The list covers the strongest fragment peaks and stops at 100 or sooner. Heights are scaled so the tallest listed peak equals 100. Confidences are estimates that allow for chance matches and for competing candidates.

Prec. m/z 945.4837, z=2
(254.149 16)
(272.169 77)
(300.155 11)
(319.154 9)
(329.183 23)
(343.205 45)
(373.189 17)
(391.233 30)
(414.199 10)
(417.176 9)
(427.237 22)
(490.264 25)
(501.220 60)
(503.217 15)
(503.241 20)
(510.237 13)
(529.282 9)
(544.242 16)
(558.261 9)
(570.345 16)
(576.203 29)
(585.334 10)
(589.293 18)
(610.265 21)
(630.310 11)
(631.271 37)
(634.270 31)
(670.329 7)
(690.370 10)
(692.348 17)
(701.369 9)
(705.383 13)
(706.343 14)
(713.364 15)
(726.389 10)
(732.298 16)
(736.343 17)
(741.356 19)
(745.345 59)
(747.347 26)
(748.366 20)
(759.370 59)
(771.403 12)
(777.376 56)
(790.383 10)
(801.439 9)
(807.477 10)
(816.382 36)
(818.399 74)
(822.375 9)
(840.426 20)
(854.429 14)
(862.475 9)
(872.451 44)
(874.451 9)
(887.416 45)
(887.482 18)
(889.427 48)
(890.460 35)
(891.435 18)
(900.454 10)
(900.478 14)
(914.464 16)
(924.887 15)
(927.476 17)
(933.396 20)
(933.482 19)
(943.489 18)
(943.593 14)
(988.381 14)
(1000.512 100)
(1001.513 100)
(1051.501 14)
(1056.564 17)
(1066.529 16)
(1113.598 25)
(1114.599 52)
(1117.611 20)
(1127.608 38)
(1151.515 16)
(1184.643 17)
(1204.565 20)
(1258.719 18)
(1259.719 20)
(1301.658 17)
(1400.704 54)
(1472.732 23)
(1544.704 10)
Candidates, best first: unknown
Precursor neutral mass: 1888.953 Da

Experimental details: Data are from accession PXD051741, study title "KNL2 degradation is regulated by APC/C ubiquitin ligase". Organism: Arabidopsis thaliana. Sample conditions: extract: IgG bead affinity purification, in-gel tryptic digest. Proteolytic enzyme: trypsin. Data acquired on maXis.